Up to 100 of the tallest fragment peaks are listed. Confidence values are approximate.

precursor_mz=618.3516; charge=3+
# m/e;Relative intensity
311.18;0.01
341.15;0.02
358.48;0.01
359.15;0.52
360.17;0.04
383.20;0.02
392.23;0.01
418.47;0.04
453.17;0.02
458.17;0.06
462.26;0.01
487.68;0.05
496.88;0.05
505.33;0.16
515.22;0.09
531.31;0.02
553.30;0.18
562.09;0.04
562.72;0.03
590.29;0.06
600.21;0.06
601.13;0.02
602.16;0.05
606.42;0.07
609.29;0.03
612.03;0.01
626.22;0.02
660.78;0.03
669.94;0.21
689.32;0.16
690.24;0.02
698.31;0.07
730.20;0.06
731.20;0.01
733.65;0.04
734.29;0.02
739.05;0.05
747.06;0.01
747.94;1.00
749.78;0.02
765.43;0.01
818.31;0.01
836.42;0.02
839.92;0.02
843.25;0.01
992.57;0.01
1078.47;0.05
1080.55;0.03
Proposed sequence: [TMTpro]-LIYAASSLQSGVPSR
Certainty: high
Modified residues: a TMTpro tag on the N-terminus; Formula: C76[13C]7H138N20[15N]2O25; Calculated monoisotopic mass: 1852.0379 Da; Precursor error: -2.7 ppm; Share of listed intensity explained: 73%; Backbone bonds with an ion: 6 of 14; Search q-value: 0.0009; Measured neutral mass: 1852.033 Da; Residues the ladder does not order: L1-I2, Y3-L8, P13-R15
Ion assignments: y3 359.15; y3 M+1 360.17; y4 458.17; b7-H2O 2+ 496.88; y5 515.22; b2 531.31; b8-H2O 2+ 553.30; y6 602.16; b10-H2O 2+ 660.78; b10 2+ 669.94; b11-H2O 2+ 689.32; b11 2+ 698.31; y7 730.20; y7 M+1 731.20; b12-H2O 2+ 739.05; b12 2+ 747.94

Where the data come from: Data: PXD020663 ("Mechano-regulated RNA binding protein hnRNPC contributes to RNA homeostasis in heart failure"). Derived from Homo sapiens. The digest was prepared with trypsin. Instrument: Orbitrap Fusion Lumos, CID. Fragments were measured at unit resolution, so match them within 0.5 m/z.